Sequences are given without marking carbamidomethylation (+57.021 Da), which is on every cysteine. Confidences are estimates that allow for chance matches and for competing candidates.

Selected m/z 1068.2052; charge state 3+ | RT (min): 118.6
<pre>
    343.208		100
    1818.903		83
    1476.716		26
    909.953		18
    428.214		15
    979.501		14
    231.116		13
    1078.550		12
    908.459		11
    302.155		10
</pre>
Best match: MVAEQTAIANEILPGASVEEAVAHLEADPAR (0.60)
Observed mass: 3201.594 Da
Identified fragments:
231.116 b2
302.155 b3
343.208 y3
428.214 internal VAEQ
908.459 y8
909.953 y18++
979.501 y9
1078.550 y10
1818.903 y18

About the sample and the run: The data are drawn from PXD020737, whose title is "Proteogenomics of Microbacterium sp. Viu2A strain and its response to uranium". Species: Microbacterium sp. Sample conditions: strain: Viu2A. Proteolysis was carried out with trypsin. The measurements were made on Q Exactive HF.